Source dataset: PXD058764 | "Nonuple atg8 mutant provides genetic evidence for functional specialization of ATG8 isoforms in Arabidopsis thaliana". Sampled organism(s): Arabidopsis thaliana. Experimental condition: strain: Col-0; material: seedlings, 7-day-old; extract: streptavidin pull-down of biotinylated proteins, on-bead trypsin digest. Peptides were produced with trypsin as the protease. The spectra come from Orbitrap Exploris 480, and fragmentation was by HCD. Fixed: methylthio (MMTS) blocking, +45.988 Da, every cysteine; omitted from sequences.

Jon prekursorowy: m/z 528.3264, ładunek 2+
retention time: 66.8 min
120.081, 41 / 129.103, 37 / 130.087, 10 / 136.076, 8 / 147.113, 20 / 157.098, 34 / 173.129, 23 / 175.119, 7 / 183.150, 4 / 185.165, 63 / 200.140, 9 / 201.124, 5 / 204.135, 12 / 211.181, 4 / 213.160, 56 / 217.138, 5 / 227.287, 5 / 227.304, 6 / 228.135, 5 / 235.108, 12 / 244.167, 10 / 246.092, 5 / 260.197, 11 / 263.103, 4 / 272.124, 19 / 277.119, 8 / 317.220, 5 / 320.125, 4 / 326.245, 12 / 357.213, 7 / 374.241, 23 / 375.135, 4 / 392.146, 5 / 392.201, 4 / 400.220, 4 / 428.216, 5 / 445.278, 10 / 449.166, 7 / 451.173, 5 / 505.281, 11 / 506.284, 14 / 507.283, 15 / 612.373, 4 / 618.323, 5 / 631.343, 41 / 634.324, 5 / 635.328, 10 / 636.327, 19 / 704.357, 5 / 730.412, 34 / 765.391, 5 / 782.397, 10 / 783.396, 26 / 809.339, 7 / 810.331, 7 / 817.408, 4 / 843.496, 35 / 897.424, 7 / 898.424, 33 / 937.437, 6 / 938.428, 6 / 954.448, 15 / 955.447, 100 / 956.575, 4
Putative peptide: VLLVGEAGIGK, 99%
Molecular formula: C48H86N12O14; Error: -0.4 ppm; Share of listed intensity explained: 39%; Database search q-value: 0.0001; Protein: Probable disease resistance protein At5g45510 (At5g45510, Q8VZC7); Location: 45-55; Protein's organism: Arabidopsis thaliana; Residues the ladder does not order: G5-E6
Explained peaks:
185.165 a2
213.160 b2
631.343 y7
129.103 y1-H2O
843.496 y9
730.412 y8
374.241 y4
147.113 y1
326.245 b3
204.135 y2
130.087 y1-NH3
445.278 y5
357.213 y4-NH3
317.220 y3
228.135 GIG internal
956.575 y10